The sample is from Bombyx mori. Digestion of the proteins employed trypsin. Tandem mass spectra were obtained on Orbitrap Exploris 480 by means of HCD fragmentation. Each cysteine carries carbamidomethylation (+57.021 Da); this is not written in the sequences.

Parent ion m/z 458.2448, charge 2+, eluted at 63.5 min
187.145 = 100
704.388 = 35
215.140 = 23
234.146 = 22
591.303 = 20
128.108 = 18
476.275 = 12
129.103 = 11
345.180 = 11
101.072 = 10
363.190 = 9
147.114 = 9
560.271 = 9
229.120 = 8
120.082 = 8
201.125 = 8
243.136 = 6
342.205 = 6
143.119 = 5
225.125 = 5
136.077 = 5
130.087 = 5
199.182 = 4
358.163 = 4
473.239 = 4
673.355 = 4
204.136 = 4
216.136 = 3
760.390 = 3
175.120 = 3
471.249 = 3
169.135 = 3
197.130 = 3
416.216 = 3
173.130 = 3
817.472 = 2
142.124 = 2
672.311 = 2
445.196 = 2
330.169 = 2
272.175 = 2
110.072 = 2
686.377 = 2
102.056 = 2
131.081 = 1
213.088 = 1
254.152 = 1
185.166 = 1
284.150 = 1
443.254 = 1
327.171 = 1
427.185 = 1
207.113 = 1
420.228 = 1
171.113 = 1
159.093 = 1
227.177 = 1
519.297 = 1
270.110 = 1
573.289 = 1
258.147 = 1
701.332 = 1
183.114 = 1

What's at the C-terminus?
It is lysine (K).

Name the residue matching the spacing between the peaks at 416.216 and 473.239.
Gap 57.023: glycine (G), residue mass 57.021.

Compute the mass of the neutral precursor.
Neutral mass: 914.475 Da; formula: (m/z − 1.00728) × 2.

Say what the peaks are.
147.114 -> y1 +K, 204.136 -> y2 +G, 416.216 -> y4 +PD, 473.239 -> y5 +G, 560.271 -> y6 +S, 673.355 -> y7 +I, 760.390 -> y8 +S, 243.136 -> b2 +[Acetyl]-LS, 443.254 -> b4 +IS, 129.103 -> y1-H2O, 130.087 -> y1-NH3, 225.125 -> b2-H2O, 128.108 -> a1, 215.140 -> a2, 258.147 -> internal ISG, 270.110 -> internal GPD, 345.180 -> internal SISG

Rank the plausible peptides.
  [Acetyl]-LSISGPDGK | highly likely